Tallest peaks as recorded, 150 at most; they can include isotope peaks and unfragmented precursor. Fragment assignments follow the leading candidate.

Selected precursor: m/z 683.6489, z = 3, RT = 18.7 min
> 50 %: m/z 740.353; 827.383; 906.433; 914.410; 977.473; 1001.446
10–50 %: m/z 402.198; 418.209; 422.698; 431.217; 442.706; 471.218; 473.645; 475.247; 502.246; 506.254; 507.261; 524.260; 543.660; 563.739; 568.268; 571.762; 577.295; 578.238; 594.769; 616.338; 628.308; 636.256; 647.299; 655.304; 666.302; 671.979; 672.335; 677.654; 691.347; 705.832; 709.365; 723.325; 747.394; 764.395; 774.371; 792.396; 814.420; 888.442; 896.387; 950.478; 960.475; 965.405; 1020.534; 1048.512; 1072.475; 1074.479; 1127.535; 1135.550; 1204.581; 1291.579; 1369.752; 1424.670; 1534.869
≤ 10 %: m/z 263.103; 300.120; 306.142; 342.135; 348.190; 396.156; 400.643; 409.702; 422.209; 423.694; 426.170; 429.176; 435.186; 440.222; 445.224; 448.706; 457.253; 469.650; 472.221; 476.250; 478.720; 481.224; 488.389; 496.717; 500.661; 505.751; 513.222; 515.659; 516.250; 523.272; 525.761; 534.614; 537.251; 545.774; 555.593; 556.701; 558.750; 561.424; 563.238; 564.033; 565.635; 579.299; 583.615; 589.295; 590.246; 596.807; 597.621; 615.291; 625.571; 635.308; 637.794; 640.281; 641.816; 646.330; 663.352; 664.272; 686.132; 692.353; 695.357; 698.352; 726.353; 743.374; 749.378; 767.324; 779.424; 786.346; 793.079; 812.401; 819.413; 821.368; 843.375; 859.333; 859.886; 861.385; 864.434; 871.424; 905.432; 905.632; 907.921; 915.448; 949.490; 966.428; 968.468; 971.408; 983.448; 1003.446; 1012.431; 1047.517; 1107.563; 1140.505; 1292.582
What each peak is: 348.19 = y3+ +NSK | 506.25 = y5+ +AS | 577.30 = y6+ +A | 740.35 = y7+ +Y | 827.38 = y8+ +S | 914.41 = y9+ +S | 1001.45 = y10+ +S | 1072.48 = y11+ +A | 907.92 = y18++ | 691.35 = b6+ | 792.40 = b7+ +T | 906.43 = b8+ +N | 977.47 = b9+ +A | 1048.51 = b10+ +A | 1135.55 = b11+ +S | 568.27 = b11++ | 655.30 = b13++ +SS | 723.33 = y7-NH3+ | 448.71 = y9-H2O++ | 983.45 = y10-H2O+ | 774.37 = b7-H2O+ | 516.25 = b10-NH3++ | 1204.58 = b12-H2O+ | 1291.58 = b13-H2O+ | 663.35 = a6+ | 764.40 = a7+ | 677.65 = parent-H2O+++ | 306.14 = internal YAA | 507.26 = y5+ iso1 | 692.35 = b6+ iso1 | 1292.58 = b13-H2O+ iso1
Ranked matches:
#1 SFVRSNTNAASSSYAASNSK 99%
PTMs: none
Calculated monoisotopic mass: 2047.9559 Da
Matched intensity: 45%
Backbone bonds with an ion: 12 of 19
Precursor neutral mass: 2047.925 Da

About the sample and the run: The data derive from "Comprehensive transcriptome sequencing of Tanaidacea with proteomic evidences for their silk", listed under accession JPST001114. Sample: Zeuxo ezoensis. Proteins were digested with trypsin. For these measurements the instrument was timsTOF Pro.